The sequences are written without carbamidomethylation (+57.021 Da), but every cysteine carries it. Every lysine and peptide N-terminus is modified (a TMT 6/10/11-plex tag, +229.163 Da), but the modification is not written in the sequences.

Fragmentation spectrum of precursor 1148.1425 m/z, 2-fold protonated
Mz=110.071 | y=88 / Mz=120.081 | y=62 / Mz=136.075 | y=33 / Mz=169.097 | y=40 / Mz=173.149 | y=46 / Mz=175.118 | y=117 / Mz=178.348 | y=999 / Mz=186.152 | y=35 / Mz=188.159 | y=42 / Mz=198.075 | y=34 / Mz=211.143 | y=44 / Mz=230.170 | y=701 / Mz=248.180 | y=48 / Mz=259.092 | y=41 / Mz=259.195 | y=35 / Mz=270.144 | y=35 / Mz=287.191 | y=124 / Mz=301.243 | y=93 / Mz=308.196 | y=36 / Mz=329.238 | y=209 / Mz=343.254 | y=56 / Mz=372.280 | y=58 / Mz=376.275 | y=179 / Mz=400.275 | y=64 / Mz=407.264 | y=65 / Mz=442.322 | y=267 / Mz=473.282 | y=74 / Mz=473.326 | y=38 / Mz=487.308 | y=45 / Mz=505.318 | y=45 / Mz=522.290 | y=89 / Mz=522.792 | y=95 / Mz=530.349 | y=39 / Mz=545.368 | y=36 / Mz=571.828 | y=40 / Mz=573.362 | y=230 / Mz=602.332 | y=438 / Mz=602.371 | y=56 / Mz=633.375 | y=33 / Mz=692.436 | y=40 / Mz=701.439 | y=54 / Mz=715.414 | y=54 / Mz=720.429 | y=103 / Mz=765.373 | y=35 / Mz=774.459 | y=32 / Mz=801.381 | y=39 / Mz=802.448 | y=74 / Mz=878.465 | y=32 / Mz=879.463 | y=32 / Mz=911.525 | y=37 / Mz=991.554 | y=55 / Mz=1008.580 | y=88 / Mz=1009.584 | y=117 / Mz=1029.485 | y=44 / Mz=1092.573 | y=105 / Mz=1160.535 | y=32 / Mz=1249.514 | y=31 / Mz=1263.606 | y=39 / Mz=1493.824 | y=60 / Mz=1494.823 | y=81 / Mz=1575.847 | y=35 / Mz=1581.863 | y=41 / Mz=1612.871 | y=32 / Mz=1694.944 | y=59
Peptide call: VLMFPATLTPSTSSQEK (confidence 50%); or GLSDISPSTSLPPLVEGQLR (confidence 35%)
Neutral mass: 2294.270 Da
Fragment assignments, taking the likeliest candidate:
immonium F 120.08
intact tag 230.17
int. PAT 270.14
a1 301.24
b1 329.24
y1 376.28
b2 442.32
y2-H2O 487.31
y2 505.32
a3 545.37
b3 573.36
y3 633.38
a4 692.44
b4 720.43
y8 1092.57

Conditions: Species in the dataset: Homo sapiens and Mus musculus. Recorded for this sample: material: patient-derived xenograft tumor; clinical group: ER-positive breast cancer; fraction: 05. Digestion enzyme: trypsin. Spectra were recorded on LTQ Orbitrap using HCD fragmentation.